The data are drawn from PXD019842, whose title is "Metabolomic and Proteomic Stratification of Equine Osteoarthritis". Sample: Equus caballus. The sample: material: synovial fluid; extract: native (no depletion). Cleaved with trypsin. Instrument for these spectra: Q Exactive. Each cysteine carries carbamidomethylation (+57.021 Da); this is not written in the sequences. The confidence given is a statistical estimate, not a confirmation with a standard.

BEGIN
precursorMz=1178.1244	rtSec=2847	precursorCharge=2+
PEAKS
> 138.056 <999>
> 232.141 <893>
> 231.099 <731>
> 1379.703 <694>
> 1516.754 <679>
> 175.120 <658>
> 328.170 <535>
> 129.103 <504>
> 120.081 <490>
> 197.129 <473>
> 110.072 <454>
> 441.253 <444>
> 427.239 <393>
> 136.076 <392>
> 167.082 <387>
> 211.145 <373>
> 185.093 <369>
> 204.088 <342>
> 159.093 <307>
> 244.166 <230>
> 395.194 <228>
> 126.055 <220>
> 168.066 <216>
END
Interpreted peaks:
ion	m/z
y_1	175.120
y_2	232.141
y_15	1379.703
y_16	1516.754
b_2	211.145
b_4	441.253
PV internal	197.129
PVM internal	328.170
PVMV internal	427.239
immonium H	110.072
immonium Y	136.076
immonium W	159.093
Match: LPVMVWIHGGGLVLGGASTYDGR
Posterior probability: 0.90
Not ruled out: none in contention
Modified residues: none
Share of listed intensity explained: 57%
From protein: Carboxylic ester hydrolase (LOC100050685, A0A9L0SFT5)
Position in protein: 134-156
Species: Equus caballus
Measured neutral mass: 2354.234 Da
Residues the ladder does not order: L1-P2, V3-M4, V5-I7, G9-D21